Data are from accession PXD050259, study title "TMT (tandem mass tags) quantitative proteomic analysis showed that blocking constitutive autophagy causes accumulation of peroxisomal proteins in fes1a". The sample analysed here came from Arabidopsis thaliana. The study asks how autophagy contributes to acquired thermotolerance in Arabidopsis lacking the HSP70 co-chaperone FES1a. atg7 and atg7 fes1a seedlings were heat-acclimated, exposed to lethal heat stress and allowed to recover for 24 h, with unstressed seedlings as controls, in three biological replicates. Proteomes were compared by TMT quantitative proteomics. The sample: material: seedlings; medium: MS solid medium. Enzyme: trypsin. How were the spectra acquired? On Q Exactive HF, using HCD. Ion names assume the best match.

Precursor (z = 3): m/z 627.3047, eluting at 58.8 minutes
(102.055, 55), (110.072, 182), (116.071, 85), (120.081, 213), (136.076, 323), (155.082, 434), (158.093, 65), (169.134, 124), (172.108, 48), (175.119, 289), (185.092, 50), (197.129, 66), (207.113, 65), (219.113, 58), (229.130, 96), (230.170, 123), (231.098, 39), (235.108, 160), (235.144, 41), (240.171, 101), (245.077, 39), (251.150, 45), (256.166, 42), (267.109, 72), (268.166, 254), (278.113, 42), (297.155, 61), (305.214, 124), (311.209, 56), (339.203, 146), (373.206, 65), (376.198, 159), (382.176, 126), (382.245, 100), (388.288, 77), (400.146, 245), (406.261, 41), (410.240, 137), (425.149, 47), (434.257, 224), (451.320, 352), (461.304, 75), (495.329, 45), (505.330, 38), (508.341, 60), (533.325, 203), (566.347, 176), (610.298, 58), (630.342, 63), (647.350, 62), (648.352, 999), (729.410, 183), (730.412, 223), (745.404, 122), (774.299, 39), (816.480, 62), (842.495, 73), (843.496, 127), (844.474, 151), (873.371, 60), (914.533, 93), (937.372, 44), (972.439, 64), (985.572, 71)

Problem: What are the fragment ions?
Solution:
ion	m/z
b(3)	648.352
immonium Y	136.076
y(3)	400.146
b(1)	434.257
b(2)	533.325
immonium H	110.072
b(5)	844.474
whole tag	305.214
b(4)	745.404
y(8)-CH4SO	972.439
b(3)-H2O	630.342
a(5)	816.480
y(7)-CH4SO	873.371
immonium E	102.055
internal-YNM[+15.9949]	425.149
y(7)	937.372
a(1)	406.261
y(2)-H2O	245.077
a(2)	505.330

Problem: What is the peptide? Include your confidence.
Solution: {"[+304.2071]-EVDPVVYNM[+15.9949]LHED": "99%"}

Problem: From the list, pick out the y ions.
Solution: y3 and y7.

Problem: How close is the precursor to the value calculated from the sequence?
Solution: Calculation gives m/z 627.3071, hence an error of -3.8 ppm.